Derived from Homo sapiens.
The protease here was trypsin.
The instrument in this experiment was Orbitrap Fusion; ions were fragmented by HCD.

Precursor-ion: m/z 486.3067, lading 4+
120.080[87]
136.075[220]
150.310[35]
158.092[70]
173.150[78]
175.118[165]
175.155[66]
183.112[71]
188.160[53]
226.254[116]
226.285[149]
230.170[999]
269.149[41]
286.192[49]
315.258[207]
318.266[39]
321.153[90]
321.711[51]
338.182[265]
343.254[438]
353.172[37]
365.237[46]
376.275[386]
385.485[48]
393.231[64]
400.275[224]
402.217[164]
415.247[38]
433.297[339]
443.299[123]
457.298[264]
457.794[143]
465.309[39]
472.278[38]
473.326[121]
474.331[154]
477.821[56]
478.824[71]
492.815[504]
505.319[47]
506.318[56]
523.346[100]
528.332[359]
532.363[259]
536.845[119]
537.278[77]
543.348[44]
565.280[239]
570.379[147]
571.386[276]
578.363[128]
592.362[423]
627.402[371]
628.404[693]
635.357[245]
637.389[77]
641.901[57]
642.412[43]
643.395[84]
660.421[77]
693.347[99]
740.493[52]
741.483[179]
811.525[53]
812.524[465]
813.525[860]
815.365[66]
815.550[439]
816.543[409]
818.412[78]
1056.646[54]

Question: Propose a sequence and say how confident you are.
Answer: [TMT6plex]-K[TMT6plex]TGPAAAQVQVGK[TMT6plex] (prob. 0.99)

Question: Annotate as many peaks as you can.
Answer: whole tag = 230.170 | b6^2 = 492.815 | b8^2 = 592.362 | y1 = 376.275 | b7^2 = 528.332 | y2 = 433.297 | b5^2 = 457.298 | y3 = 532.363 | y4-NH3 = 643.395 | y4 = 660.421 | b9^2 = 641.901 | y4-H2O = 642.412

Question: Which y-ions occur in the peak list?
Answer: y1, y2, y3 and y4.

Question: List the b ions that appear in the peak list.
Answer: b5, b6, b7, b8 and b9.

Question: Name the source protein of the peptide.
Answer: Treacle protein (TCOF1, Q13428), residues 458 to 470.

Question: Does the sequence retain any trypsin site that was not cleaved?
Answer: 1 missed, following K1.